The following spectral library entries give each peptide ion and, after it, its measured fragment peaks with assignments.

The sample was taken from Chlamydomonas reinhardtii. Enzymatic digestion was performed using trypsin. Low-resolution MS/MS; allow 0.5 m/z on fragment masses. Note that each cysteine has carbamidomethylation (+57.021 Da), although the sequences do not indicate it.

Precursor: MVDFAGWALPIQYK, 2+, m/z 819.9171
(564.2, 8%) "b5"
(621.3, 7%) "b6"
(648.4, 100%) "y5"
(649.4, 24%) "y5 13C"
(702.0, 7%)
(709.4, 7%)
(729.4, 9%)
(749.5, 6%)
(753.4, 23%)
(754.4, 11%)
(761.5, 43%) "y6"
(762.5, 9%) "y6 13C"
(763.6, 8%)
(766.1, 6%)
(773.7, 6%)
(775.1, 6%)
(777.8, 6%)
(779.3, 11%)
(781.2, 9%)
(783.6, 9%)
(785.3, 10%)
(787.0, 7%)
(788.1, 7%)
(789.1, 10%)
(790.5, 12%)
(791.2, 7%)
(793.3, 8%)
(795.0, 11%)
(796.4, 9%)
(800.7, 9%)
(801.7, 58%)
(802.5, 28%)
(803.5, 7%)
(805.4, 12%)
(807.6, 33%) "b7"
(808.6, 11%) "b7 13C"
(809.7, 6%)
(811.1, 12%) "prec-H2O++"
(832.6, 40%) "y7"
(833.6, 11%) "y7 13C"
(856.6, 8%)
(867.8, 6%)
(878.4, 21%) "b8"
(879.4, 11%) "b8 13C"
(891.4, 6%)
(892.5, 9%)
(955.2, 6%)
(956.2, 7%)
(963.4, 11%)
(973.6, 11%) "b9-H2O"
(991.5, 52%) "b9"
(992.6, 22%) "b9 13C"
(1018.6, 12%) "y8"
(1019.7, 10%) "y8 13C"
(1021.7, 6%)
(1022.7, 6%)
(1057.9, 6%)
(1075.7, 35%) "y9"
(1076.7, 20%) "y9 13C"
(1097.8, 8%)
(1098.9, 6%)
(1115.0, 6%)
(1146.7, 11%) "y10"
(1329.7, 8%) "b12"
Probability correct: 0.99

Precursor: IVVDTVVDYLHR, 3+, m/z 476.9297
(171.0, 2%)
(185.1, 12%) "a2"
(213.2, 12%) "b2"
(214.2, 1%)
(235.2, 1%)
(286.2, 2%)
(295.0, 2%)
(312.2, 2%)
(339.3, 2%)
(352.2, 3%) "y5++"
(371.4, 2%)
(383.5, 2%)
(384.3, 1%)
(390.0, 5%)
(409.8, 1%)
(410.9, 1%)
(433.1, 2%)
(439.0, 19%)
(439.7, 1%)
(456.2, 2%)
(458.1, 2%)
(459.0, 2%)
(461.5, 1%)
(462.2, 1%)
(463.4, 1%)
(466.4, 4%)
(467.4, 1%)
(498.2, 1%)
(501.7, 1%)
(502.4, 1%)
(515.9, 6%)
(516.5, 2%)
(535.9, 1%)
(559.5, 9%) "y9++ or b10++"
(560.4, 1%)
(564.9, 1%)
(572.5, 6%)
(573.5, 1%)
(584.4, 1%)
(592.9, 2%)
(599.7, 2%)
(600.4, 2%)
(604.0, 1%)
(608.8, 98%) "y10++"
(609.5, 100%)
(610.9, 1%)
(630.0, 34%)
(630.9, 4%)
(643.5, 2%)
(649.7, 1%)
(658.4, 46%) "y11++"
(659.0, 51%)
(703.5, 2%)
(726.5, 2%)
(818.4, 1%)
Probability correct: 0.99

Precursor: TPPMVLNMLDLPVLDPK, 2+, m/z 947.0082
(522.4, 15%)
(621.4, 16%) "b6-H2O"
(668.5, 38%) "y6"
(678.4, 14%)
(781.5, 27%) "y7"
(782.5, 14%) "y7 13C"
(798.5, 16%)
(815.4, 16%)
(816.8, 14%)
(824.6, 14%)
(836.5, 32%)
(848.0, 38%) "y15++"
(848.6, 19%)
(851.7, 16%)
(864.7, 14%)
(870.9, 26%)
(884.4, 22%) "b8"
(896.7, 70%) "y8"
(897.6, 23%) "y8 13C"
(898.6, 15%)
(904.7, 35%)
(907.4, 16%)
(912.9, 14%)
(916.2, 14%)
(920.1, 24%)
(921.0, 31%)
(922.5, 32%)
(925.6, 26%)
(928.7, 100%)
(929.6, 67%)
(933.4, 20%)
(934.4, 17%)
(965.6, 23%)
(966.7, 16%)
(970.4, 29%)
(993.7, 14%)
(997.5, 17%) "b9"
(998.5, 21%)
(1009.7, 44%) "y9"
(1057.6, 15%)
(1068.5, 26%)
(1069.3, 44%)
(1078.7, 46%)
(1079.7, 24%)
(1112.6, 21%) "b10"
(1125.9, 15%)
(1126.8, 25%)
(1140.8, 30%) "y10"
(1176.7, 16%)
(1177.8, 26%)
(1178.8, 20%)
(1196.3, 15%)
(1205.3, 56%)
(1206.1, 43%)
(1206.8, 17%)
(1225.7, 33%) "b11"
(1226.6, 16%) "b11 13C"
(1254.8, 52%) "y11"
(1255.8, 23%) "y11 13C"
(1367.9, 38%) "y12"
(1368.8, 20%) "y12 13C"
(1649.9, 40%) "b15"
(1650.9, 23%) "b15 13C"
(1695.0, 24%) "y15"
Probability correct: 0.99

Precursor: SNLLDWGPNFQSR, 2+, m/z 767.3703
(262.2, 4%) "y2"
(315.1, 15%) "b3"
(342.2, 2%)
(390.2, 7%) "y3"
(400.3, 4%) "a4"
(428.2, 8%) "b4"
(508.3, 3%)
(525.3, 5%) "b5-H2O"
(526.3, 4%)
(537.3, 5%) "y4"
(543.3, 15%) "b5"
(547.3, 2%)
(610.3, 3%) "y10++"
(616.4, 4%)
(631.4, 4%)
(651.5, 3%)
(657.8, 3%)
(667.0, 18%) "y11++"
(691.7, 6%)
(694.3, 4%)
(701.5, 4%) "a6"
(702.4, 4%)
(711.5, 8%) "b6-H2O"
(712.4, 14%) "b6-NH3"
(713.3, 3%) "b6-NH3 13C"
(720.4, 3%)
(729.4, 34%) "b6"
(730.4, 10%)
(745.1, 3%)
(748.4, 43%) "y6"
(749.5, 17%) "y6 13C"
(750.4, 4%)
(758.6, 12%) "prec-H2O++"
(786.5, 21%) "b7"
(787.5, 8%) "b7 13C"
(788.4, 6%)
(789.2, 3%)
(805.5, 100%) "y7"
(806.4, 27%) "y7 13C"
(811.4, 3%)
(812.3, 3%)
(827.5, 7%)
(835.7, 3%)
(890.3, 3%)
(901.2, 6%)
(902.3, 4%)
(929.4, 11%)
(930.1, 21%)
(950.0, 3%)
(986.3, 4%)
(991.5, 43%) "y8"
(992.5, 21%) "y8 13C"
(997.6, 3%) "b9"
(1036.8, 15%)
(1037.8, 4%)
(1082.2, 4%)
(1106.6, 46%) "y9"
(1107.6, 19%) "y9 13C"
(1144.7, 5%) "b10"
(1145.7, 3%) "b10 13C"
(1219.7, 12%) "y10"
(1220.7, 7%) "y10 13C"
(1272.7, 8%) "b11"
(1273.7, 3%) "b11 13C"
Probability correct: 0.99